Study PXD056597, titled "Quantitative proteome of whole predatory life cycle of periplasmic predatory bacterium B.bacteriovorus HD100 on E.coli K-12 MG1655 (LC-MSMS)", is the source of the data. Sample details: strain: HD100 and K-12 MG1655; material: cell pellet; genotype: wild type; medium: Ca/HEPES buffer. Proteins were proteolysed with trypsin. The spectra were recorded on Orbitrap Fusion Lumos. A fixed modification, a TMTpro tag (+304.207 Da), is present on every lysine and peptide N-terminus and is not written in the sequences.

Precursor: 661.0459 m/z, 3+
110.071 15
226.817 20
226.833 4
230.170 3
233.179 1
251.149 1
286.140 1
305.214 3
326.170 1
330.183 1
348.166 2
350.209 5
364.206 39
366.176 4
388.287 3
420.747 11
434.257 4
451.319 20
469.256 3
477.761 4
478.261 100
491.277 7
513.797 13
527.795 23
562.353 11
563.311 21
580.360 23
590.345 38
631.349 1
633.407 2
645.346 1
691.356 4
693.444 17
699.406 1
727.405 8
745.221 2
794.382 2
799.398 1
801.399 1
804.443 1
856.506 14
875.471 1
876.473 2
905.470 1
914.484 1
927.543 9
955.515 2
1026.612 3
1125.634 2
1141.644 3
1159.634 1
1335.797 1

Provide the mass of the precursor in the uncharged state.
Subtract 1.00728 from the m/z and multiply the result by 3: 1980.116 Da.

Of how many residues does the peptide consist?
Number of residues: 12.

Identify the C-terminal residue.
That is lysine (K).

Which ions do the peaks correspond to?
| m/z | ion |
|---|---|
| 110.071 | imm H |
| 251.149 | HL internal |
| 286.140 | DVA internal |
| 305.214 | whole tag |
| 364.206 | b4++ |
| 366.176 | HLD internal |
| 420.747 | b5++ |
| 434.257 | b1 |
| 451.319 | y1 |
| 469.256 | b6-H2O++ |
| 478.261 | b6++ |
| 491.277 | b2 |
| 527.795 | b7++ |
| 562.353 | a3 |
| 563.311 | b8++ |
| 580.360 | y2 |
| 590.345 | b3 |
| 693.444 | y3 |
| 699.406 | a4 |
| 727.405 | b4 |
| 856.506 | y4 |
| 927.543 | y5 |
| 955.515 | b6 |
| 1026.612 | y6 |
| 1141.644 | y7 |

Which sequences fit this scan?
- EGVHLDVAYLEK, 0.99

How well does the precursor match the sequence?
Theoretical m/z = 661.0465, thus error = -0.9 ppm.

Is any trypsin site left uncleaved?
No site was missed.